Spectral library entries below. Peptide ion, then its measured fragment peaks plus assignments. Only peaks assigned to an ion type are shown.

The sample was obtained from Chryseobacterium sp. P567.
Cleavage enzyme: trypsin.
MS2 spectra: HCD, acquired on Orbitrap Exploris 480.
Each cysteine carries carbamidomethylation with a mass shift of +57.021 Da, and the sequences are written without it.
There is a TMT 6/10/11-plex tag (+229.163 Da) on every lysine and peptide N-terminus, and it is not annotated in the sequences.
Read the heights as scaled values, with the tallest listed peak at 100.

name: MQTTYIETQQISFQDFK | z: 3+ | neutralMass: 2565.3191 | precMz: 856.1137
|m/z|INTENSITY|label|
|:-:|:-:|:-:|
|120.08|36|immonium F|
|136.08|28|immonium Y|
|230.17|66|tag ion|
|376.28|100|y_1|
|523.34|41|y_2|
|638.37|25|y_3|
|673.36|11|b_4-H2O|
|691.37|27|b_4|
|766.43|19|y_4|
|854.43|58|b_5|
|967.51|38|b_6|
|1000.53|46|y_6|
|1096.55|33|b_7|
|1113.62|14|y_7|
|1197.60|13|b_8|
//
Confidence: 0.99

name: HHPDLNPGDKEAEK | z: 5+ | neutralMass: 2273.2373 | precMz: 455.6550
|m/z|INTENSITY|label|
|:-:|:-:|:-:|
|110.07|11|immonium H|
|155.08|7|PG internal|
|173.09|3|EA-CO internal|
|201.09|2|EA internal|
|213.09|11|PD internal|
|230.17|52|tag ion|
|244.16|7|y_2-H2O^2+|
|252.65|6|b_2^2+|
|270.11|13|PGD internal|
|326.17|4|PDL internal|
|339.23|2|a_1|
|358.69|51|b_4^2+|
|367.23|19|b_1|
|376.28|37|y_1|
|415.23|22|b_5^2+|
|440.21|12|PDLN internal|
|444.59|3|y_8^3+|
|463.74|6|b_6-NH3^2+|
|472.25|100|b_6^2+|
|473.29|6|DK internal|
|476.29|7|a_2|
|487.31|17|y_2-H2O|
|504.29|40|b_2|
|505.32|35|y_2|
|522.83|5|y_5-H2O^2+|
|523.96|6|b_10^3+|
|530.31|6|GDK internal|
|531.83|21|y_5^2+|
|540.77|3|b_8-NH3^2+|
|549.29|3|b_8^2+|
|558.35|3|y_3-H2O|
|576.36|23|y_3|
|580.34|7|y_6-H2O^2+|
|589.34|23|y_6^2+|
|602.33|5|DKE internal|
|608.85|4|y_7-H2O^2+|
|617.86|9|y_7^2+|
|627.37|7|PGDK internal|
|659.35|3|GDKE internal|
|687.39|5|y_4-H2O|
|705.40|6|y_4|
|716.37|3|b_4|
|756.41|5|PGDKE internal|
|943.49|5|b_6|
//
Confidence: 0.99